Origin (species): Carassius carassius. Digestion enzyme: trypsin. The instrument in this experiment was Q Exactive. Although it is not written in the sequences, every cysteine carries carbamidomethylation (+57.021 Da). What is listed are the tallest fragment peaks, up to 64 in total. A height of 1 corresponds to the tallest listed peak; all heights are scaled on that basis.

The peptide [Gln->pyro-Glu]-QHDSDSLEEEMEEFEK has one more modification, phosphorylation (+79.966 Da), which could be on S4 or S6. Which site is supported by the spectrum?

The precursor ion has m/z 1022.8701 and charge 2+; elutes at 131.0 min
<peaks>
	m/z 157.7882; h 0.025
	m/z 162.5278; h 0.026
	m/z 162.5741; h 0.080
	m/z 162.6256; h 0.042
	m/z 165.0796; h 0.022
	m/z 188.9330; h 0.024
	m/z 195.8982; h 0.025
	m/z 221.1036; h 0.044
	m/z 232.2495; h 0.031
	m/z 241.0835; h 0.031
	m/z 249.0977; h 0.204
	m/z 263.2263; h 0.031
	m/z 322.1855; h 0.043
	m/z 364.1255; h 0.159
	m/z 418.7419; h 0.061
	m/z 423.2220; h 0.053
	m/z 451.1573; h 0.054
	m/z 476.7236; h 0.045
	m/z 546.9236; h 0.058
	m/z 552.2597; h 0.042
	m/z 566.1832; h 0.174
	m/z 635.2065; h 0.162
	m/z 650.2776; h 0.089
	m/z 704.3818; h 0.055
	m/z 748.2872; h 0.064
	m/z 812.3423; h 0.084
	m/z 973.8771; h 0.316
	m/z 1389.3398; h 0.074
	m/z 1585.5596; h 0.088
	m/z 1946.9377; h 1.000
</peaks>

Judged by b4 at 451.1573 and b5 at 566.1832, the fit is to S6 and not to S4. The answer is S6, corresponding to [Gln->pyro-Glu]-QHDSDS[Phospho]LEEEMEEFEK.

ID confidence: very strong, 99%
Labelled peaks: 221.1036 -> a2, 249.0977 -> b2, 364.1255 -> b3, 423.2220 -> y3, 451.1573 -> b4, 552.2597 -> y4, 566.1832 -> b5, 635.2065 -> b6-H3PO4, 748.2872 -> b7-H3PO4, 812.3423 -> y6, 973.8771 -> precursor-H3PO4^2